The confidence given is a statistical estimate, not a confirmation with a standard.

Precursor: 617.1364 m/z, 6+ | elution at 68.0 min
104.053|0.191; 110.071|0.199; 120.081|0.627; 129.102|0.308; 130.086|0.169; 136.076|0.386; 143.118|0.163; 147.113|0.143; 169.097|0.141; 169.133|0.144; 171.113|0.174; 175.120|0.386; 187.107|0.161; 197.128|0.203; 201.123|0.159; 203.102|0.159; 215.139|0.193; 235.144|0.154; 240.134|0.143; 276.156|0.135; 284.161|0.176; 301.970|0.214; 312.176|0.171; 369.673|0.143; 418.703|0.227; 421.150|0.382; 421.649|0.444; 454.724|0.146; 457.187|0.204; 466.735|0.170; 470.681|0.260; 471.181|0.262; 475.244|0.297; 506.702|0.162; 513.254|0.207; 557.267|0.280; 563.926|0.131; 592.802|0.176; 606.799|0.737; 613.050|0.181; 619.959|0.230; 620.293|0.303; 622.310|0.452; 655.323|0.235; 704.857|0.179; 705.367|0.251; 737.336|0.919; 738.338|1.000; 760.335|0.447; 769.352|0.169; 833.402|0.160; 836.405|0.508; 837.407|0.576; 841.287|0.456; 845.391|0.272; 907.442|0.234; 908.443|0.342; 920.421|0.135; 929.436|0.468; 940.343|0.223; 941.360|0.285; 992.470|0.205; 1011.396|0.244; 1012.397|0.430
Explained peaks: 104.053 = M immonium, 110.071 = H immonium, 120.081 = F immonium, 129.102 = y1-H2O+, 130.086 = y1-NH3+, 147.113 = y1+, 203.102 = y3++, 276.156 = y2+, 513.254 = y8++, 557.267 = b11++, 563.926 = y14+++, 606.799 = b12++, 619.959 = y16+++, 620.293 = y16+++ 13C, 655.323 = b13++, 704.857 = b14++, 760.335 = y6+, 845.391 = y14++, 920.421 = y16-H2O++, 929.436 = y16++
Best candidate: FPLGEKPGGDDVPVVTTMPAPHSVEDHKPEEEEK
Assignment confidence: high
Modified residues: none
Theoretical neutral mass: 3696.7618 Da
Intensity explained: 31%
Bonds covered: 11 of 33
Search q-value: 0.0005
Observed mass: 3696.775 Da
Residues whose order the peaks leave open: F1-D11, V15-M18, P19-A20, P21-D26, H27-K28, P29-E31
Probably mixed in: C[Carbamidomethyl]ENHNADVAVDFYHR, 3+, precursor 616.27. Ions: 175.120 = y1+, 312.176 = y2+, 475.244 = y3+, 622.310 = y4+, 737.336 = y5+, 836.405 = y6+, 841.287 = b7+, 907.442 = y7+, 1011.396 = b9+

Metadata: Sample source (organism): Arabidopsis thaliana. The digest was prepared with trypsin. Instrument: Q Exactive HF; fragmentation: HCD.